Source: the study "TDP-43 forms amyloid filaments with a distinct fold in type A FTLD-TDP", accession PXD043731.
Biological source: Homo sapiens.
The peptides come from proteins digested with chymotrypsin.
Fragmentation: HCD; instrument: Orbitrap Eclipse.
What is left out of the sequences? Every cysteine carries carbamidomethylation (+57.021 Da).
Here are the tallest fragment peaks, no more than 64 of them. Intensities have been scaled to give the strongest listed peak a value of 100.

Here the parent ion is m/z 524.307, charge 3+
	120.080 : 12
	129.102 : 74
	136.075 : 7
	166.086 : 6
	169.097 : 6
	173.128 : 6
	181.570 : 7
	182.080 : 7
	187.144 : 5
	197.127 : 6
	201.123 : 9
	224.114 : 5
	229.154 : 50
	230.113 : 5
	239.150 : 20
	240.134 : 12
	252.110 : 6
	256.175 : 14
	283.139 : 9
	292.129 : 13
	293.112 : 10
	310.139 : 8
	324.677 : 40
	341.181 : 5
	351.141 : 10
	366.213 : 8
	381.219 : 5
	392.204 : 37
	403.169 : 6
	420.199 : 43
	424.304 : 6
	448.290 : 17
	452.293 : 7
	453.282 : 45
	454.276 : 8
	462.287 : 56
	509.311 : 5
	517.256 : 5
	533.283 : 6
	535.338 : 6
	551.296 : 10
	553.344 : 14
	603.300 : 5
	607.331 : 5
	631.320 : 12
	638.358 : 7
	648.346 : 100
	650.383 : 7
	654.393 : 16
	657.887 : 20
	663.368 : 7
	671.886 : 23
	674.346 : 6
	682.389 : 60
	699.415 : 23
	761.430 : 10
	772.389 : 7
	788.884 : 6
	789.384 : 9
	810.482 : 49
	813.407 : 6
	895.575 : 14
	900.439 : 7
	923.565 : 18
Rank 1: VRPVTEKLPANHPL, probability 0.99
Intensity explained: 66%
Protein match: V-type proton ATPase catalytic subunit A (ATP6V1A, P38606)
Precursor neutral mass: 1569.899 Da
Peptide ends: one end was not made by the enzyme
Residues whose order the peaks leave open: V1-R2, P3-V4, A10-N11, P13-L14
Ions assigned:
- 120.080: b2-NH3(2+)
- 169.097: int PA
- 173.128: int VT-CO
- 197.127: int PV
- 201.123: int VT
- 224.114: int NH-CO
- 229.154: y2
- 239.150: b2-NH3
- 252.110: int NH
- 256.175: b2
- 283.139: int PAN
- 324.677: y6(2+)
- 366.213: y3
- 381.219: y7(2+)
- 420.199: int PANH
- 424.304: a4
- 452.293: b4
- 453.282: b8-H2O(2+)
- 454.276: int RPVT
- 462.287: b8(2+)
- 535.338: b5-H2O
- 551.296: y5
- 553.344: b5
- 631.320: y6-NH3
- 648.346: y6
- 654.393: a6
- 663.368: b12-NH3(2+)
- 671.886: b12(2+)
- 682.389: b6
- 761.430: y7
- 810.482: b7
- 895.575: a8
- 923.565: b8